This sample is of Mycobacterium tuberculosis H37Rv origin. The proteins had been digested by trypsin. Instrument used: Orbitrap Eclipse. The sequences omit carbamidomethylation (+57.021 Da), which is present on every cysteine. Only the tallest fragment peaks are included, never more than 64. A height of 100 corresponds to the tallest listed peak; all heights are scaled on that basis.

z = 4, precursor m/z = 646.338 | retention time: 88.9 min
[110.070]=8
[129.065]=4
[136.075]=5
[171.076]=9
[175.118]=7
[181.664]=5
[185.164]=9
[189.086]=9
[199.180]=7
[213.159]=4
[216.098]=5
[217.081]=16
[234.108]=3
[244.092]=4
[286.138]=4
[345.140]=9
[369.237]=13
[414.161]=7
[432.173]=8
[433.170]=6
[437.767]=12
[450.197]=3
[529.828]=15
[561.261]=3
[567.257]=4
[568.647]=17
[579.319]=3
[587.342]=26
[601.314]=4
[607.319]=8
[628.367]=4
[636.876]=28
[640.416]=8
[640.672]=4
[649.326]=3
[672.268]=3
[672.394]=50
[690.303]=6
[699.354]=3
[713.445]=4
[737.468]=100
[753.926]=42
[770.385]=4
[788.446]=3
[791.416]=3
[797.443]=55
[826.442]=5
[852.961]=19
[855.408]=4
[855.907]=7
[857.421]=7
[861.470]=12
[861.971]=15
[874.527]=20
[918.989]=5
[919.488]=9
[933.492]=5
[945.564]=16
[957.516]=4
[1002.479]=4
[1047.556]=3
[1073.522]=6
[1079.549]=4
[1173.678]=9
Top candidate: LVDEQHLVLPDHLAAAAVEQEER
Match confidence: fairly high
PTMs: none | Chemical formula: C112H180N32O38 | Calculated mass: 2581.3136 Da | Bonds covered: 7 of 22 | Taxon: Mycobacterium tuberculosis
Identified fragments:
* 110.070 = immonium H
* 175.118 = y(1)
* 185.164 = a(2)
* 213.159 = b(2)
* 561.261 = y(4)
* 690.303 = y(5)
* 826.442 = b(15)^2
* 852.961 = b(16)-H2O^2
* 1002.479 = y(9)
* 1073.522 = y(10)
Likely co-fragmented peptide: TDQSYAVDIAHPPAALLR/3 at m/z 646.68, with b(2) 217.081, b(3) 345.140, b(4) 432.173, y(6) 640.416, y(7) 737.468, y(8) 874.527, y(9) 945.564, y(11) 1173.678